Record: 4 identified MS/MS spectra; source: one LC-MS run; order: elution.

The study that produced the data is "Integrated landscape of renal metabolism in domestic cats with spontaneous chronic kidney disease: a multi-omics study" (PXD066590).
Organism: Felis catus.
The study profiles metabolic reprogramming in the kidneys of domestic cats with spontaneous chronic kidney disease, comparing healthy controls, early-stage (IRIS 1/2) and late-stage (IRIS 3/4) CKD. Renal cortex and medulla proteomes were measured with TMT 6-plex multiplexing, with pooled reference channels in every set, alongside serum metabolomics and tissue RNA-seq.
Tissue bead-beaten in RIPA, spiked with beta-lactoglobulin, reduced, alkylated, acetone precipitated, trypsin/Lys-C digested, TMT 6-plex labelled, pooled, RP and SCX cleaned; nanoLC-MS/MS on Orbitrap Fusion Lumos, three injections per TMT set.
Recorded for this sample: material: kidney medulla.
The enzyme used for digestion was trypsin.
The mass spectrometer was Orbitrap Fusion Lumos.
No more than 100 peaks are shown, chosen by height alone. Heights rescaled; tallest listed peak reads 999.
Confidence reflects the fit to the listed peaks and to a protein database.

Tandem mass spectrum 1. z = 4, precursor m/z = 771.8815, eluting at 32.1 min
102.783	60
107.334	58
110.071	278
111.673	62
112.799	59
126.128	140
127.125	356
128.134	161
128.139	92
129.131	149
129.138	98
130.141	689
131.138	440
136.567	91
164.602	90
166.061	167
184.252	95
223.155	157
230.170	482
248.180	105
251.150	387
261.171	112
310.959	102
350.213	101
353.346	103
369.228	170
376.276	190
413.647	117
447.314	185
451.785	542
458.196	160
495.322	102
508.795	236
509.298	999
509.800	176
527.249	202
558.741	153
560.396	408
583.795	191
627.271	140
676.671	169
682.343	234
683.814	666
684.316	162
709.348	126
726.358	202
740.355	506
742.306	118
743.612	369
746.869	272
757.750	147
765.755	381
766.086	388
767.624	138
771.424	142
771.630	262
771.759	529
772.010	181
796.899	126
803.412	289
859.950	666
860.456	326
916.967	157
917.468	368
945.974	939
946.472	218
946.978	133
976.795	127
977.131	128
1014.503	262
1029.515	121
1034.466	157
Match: IHK[+229.1629]EC[+57.0215]C[+57.0215]HGDLLEC[+57.0215]ADDRADLAK[+229.1629] (prob. 0.99)
Formula: C122[13C]8H212N36[15N]2O42S3
Precursor neutral mass: 3083.497 Da
Order taken from the database: K3-E4, C13-D15, R17-D19
Marked peaks: immonium H = 110.071; reporter ion = 126.128; reporter ion = 127.125; reporter ion = 128.134; reporter ion = 128.139; reporter ion = 129.131; reporter ion = 129.138; reporter ion = 130.141; reporter ion = 131.138; a2 = 223.155; tag ion = 230.170; b2 = 251.150; b4 2+ = 369.228; y1 = 376.276; y2 = 447.314; y6 2+ = 451.785; int(ADDR) = 458.196; int(HK[+229.1629]) = 495.322; y7 2+ = 509.298; y7 2+ M+1 = 509.800; y3 = 560.396; y16 3+ = 676.671; y10 2+ = 682.343; b9 2+ = 683.814; b9 2+ M+1 = 684.316; y20 4+ = 709.348; b10 2+ = 740.355; y21 4+ = 743.612; y11 2+ = 746.869; precursor-NH3 4+ = 767.624; b11 2+ = 796.899; y12 2+ = 803.412; y13 2+ = 859.950; y13 2+ M+1 = 860.456; y14 2+ = 917.468; y15 2+ = 945.974; y15 2+ M+1 = 946.472; y15 2+ M+2 = 946.978; y16 2+ = 1014.503; b15 2+ = 1034.466

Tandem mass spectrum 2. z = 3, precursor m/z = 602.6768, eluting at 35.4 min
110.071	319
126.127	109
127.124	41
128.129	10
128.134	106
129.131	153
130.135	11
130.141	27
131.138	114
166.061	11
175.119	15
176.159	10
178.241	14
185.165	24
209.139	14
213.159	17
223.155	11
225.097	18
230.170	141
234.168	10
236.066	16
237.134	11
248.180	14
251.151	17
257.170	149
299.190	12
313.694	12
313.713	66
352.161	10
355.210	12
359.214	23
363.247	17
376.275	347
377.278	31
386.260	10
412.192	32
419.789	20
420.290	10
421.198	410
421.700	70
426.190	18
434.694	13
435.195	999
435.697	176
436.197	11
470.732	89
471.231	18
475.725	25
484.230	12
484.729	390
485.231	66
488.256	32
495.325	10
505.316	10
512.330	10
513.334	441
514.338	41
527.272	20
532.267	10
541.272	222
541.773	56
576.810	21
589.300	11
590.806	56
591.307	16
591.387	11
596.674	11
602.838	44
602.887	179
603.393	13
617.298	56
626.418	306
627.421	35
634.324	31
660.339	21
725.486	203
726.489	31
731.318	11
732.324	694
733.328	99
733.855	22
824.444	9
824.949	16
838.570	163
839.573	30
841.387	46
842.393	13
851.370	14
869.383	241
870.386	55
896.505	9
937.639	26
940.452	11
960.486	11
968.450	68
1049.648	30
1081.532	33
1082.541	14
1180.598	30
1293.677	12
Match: [+229.1629]-EEEDHVLVLHK[+229.1629] (prob. 0.99)
Formula: C75[13C]8H134N18[15N]2O24
Precursor neutral mass: 1805.009 Da
Cleavage: one end was not made by the enzyme
Order taken from the database: none
Marked peaks: immonium H = 110.071; reporter ion = 126.127; reporter ion = 127.124; reporter ion = 128.129; reporter ion = 128.134; reporter ion = 129.131; reporter ion = 130.135; reporter ion = 130.141; reporter ion = 131.138; int(VL-CO) = 185.165; int(HV-CO) = 209.139; int(VL) = 213.159; int(LH-CO) = 223.155; tag ion = 230.170; int(HV) = 237.134; int(LH) = 251.151; y2 2+ = 257.170; y3 2+ = 313.713; int(DHV) = 352.161; b1 = 359.214; y4 2+ = 363.247; y1 = 376.275; y1 M+1 = 377.278; y5 2+ = 419.789; y5 2+ M+1 = 420.290; b5-H2O 2+ = 426.190; b5 2+ = 435.195; b5 2+ M+1 = 435.697; b5 2+ M+2 = 436.197; b6-H2O 2+ = 475.725; b6 2+ = 484.729; b6 2+ M+1 = 485.231; b2 = 488.256; y2-H2O = 495.325; y2 = 513.334; y2 M+1 = 514.338; b7-H2O 2+ = 532.267; b7 2+ = 541.272; b7 2+ M+1 = 541.773; a3 = 589.300; b8 2+ = 590.806; b8 2+ M+1 = 591.307; precursor-H2O 3+ = 596.674; b3 = 617.298; y3 = 626.418; y3 M+1 = 627.421; y4 = 725.486; y4 M+1 = 726.489; b4 = 732.324; b4 M+1 = 733.328; y5 = 838.570; y5 M+1 = 839.573; a5 = 841.387; a5 M+1 = 842.393; b5-H2O = 851.370; b5 = 869.383; b5 M+1 = 870.386; y6 = 937.639; a6 = 940.452; b6 = 968.450; b7 = 1081.532; b7 M+1 = 1082.541; b8 = 1180.598; b9 = 1293.677

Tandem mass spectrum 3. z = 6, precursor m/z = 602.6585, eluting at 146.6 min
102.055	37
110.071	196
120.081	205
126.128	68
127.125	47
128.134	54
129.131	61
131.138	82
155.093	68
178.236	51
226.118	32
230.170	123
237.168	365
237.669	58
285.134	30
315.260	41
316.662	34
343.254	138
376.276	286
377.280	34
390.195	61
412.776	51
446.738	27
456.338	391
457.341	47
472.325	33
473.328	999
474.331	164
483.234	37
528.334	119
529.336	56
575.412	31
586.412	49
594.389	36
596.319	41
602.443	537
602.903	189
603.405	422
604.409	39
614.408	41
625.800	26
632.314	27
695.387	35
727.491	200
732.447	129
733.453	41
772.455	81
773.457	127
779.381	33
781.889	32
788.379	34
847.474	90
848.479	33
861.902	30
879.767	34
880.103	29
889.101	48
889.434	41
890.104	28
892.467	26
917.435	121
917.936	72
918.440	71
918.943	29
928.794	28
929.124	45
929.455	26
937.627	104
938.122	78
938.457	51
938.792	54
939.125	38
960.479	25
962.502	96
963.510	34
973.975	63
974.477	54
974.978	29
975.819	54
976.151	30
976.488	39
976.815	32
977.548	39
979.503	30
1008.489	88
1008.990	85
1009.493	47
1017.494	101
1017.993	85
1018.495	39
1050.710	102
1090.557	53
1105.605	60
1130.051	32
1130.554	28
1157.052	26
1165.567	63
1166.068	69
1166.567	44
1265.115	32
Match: [+229.1629]-IIFEDDQC[+57.0215]LAFHDISPQAPTHFLVIPK[+229.1629] picked at isotope +1 (prob. 0.99)
Formula: C162[13C]8H259N37[15N]2O45S
Precursor neutral mass: 3609.907 Da (M+1 peak)
Order taken from the database: F3-E4, C8-D13, P16-Q17, P19-H21, F22-L23
Marked peaks: immonium E = 102.055; immonium H = 110.071; immonium F = 120.081; reporter ion = 126.128; reporter ion = 127.125; reporter ion = 128.134; reporter ion = 129.131; reporter ion = 131.138; int(PQ) = 226.118; tag ion = 230.170; y2 2+ = 237.168; y2 2+ M+1 = 237.669; int(FH) = 285.134; a1 = 315.260; b1 = 343.254; y1 = 376.276; y1 M+1 = 377.280; b2 = 456.338; b2 M+1 = 457.341; y2 = 473.328; y2 M+1 = 474.331; int(PTHF) = 483.234; a3 = 575.412; y3 = 586.412; int(PTHFL) = 596.319; int(PQAPTH) = 632.314; int(PTHFLV) = 695.387; b4 = 732.447; b4 M+1 = 733.453; b5 = 847.474; b5 M+1 = 848.479; b21 3+ = 889.101; b21 3+ M+1 = 889.434; b13 2+ = 917.435; b13 2+ M+1 = 917.936; b13 2+ M+2 = 918.440; b13 2+ M+3 = 918.943; b6 = 962.502; b6 M+1 = 963.510; b14 2+ = 973.975; b14 2+ M+1 = 974.477; b14 2+ M+2 = 974.978; b23 3+ = 975.819; b23 3+ M+1 = 976.151; b23 3+ M+2 = 976.488; b23 3+ M+3 = 976.815; b15-H2O 2+ = 1008.489; b15-H2O 2+ M+1 = 1008.990; b15-H2O 2+ M+2 = 1009.493; b15 2+ = 1017.494; b15 2+ M+1 = 1017.993; b15 2+ M+2 = 1018.495; b7 = 1090.557; b17 2+ = 1130.051; b17 2+ M+1 = 1130.554; b18-NH3 2+ = 1157.052; b18 2+ = 1165.567; b18 2+ M+1 = 1166.068; b18 2+ M+2 = 1166.567

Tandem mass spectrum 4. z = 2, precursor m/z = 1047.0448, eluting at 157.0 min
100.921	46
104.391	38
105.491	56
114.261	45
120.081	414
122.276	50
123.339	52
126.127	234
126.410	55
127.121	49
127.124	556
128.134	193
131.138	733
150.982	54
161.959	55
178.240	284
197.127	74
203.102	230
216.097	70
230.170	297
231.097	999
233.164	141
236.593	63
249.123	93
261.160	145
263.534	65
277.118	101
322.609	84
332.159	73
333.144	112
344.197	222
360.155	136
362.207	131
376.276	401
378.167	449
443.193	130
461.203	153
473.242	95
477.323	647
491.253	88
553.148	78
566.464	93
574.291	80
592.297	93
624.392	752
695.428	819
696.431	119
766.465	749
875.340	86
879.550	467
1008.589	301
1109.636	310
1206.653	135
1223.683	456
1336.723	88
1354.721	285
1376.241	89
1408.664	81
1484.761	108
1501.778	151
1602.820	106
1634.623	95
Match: TEFLTFMNTELAAFTK[+229.1629] (prob. 0.99)
Formula: C94[13C]4H150N19[15N]O28S
Precursor neutral mass: 2092.075 Da
Order taken from the database: T1-E2
Marked peaks: immonium F = 120.081; reporter ion = 126.127; reporter ion = 127.121; reporter ion = 127.124; reporter ion = 128.134; reporter ion = 131.138; a2 = 203.102; int(NT) = 216.097; tag ion = 230.170; b2 = 231.097; int(FL-CO) = 233.164; int(TF) = 249.123; int(FL) = 261.160; int(EF) = 277.118; int(FLT-H2O) = 344.197; b3-H2O = 360.155; int(FLT) = 362.207; y1 = 376.276; b3 = 378.167; b4-H2O = 473.242; y2 = 477.323; b4 = 491.253; b5-H2O = 574.291; b5 = 592.297; y3 = 624.392; y4 = 695.428; y4 M+1 = 696.431; y5 = 766.465; y6 = 879.550; y7 = 1008.589; y8 = 1109.636; y9-NH3 = 1206.653; y9 = 1223.683; y10-H2O = 1336.723; y10 = 1354.721; y11-NH3 = 1484.761; y11 = 1501.778